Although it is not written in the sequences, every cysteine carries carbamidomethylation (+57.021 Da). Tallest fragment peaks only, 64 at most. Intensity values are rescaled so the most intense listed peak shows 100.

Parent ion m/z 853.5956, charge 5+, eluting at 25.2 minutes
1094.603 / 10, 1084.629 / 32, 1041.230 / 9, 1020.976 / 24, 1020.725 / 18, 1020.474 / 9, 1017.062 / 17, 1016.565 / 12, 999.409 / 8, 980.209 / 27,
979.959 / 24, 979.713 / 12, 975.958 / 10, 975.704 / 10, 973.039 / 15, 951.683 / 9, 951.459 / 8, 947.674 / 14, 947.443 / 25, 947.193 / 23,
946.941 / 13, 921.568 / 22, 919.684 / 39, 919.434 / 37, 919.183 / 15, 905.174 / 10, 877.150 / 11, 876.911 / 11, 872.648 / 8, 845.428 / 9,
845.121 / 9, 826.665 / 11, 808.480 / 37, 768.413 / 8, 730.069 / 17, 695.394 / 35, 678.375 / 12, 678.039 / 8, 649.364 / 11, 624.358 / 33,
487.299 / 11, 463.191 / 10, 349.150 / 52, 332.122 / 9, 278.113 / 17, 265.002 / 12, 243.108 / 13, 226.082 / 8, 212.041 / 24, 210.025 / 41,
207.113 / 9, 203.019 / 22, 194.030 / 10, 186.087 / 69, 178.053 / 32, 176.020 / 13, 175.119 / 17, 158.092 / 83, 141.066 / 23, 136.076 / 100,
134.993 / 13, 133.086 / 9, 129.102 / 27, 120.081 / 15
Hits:
1. NAYNQGLECDHGDEEGGDDGVSPKDVGHNIYILAHQLAR, probable
Calculated monoisotopic mass: 4262.9312 Da
Intensity explained: 49%
Bonds covered: 14 of 38
Protein match: Inositol 1,4,5-trisphosphate-gated calcium channel ITPR2 (Itpr2, Q9Z329)
Protein positions: 2079-2117
Order not shown by the fragments: N1-A2, Q5-D18, G20-V21, P23-I30, Q36-A38
Peaks accounted for:
136.08 → imm(Y)
158.09 → a_2
186.09 → b_2
349.15 → b_3
808.48 → y_7
695.39 → y_6
624.36 → y_5
1084.63 → y_9
921.57 → y_8
730.07 → y_20^3
278.11 → internal YN
175.12 → y_1
1017.06 → y_18^2 M+1
973.04 → y_17^2
243.11 → internal NQ
678.38 → y_6-17
1016.57 → y_18^2
487.30 → y_4
1094.60 → y_20^2
463.19 → b_4
332.12 → b_3-17
678.04 → y_18^3
768.41 → y_21^3

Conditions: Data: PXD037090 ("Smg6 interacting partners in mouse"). Sample species: Mus musculus. Sample conditions: material: testis lysate; treatment: immunoprecipitation with anti-SMG7. Digestion enzyme: trypsin. Peptides were fragmented with HCD and the spectra were recorded on LTQ Orbitrap Elite.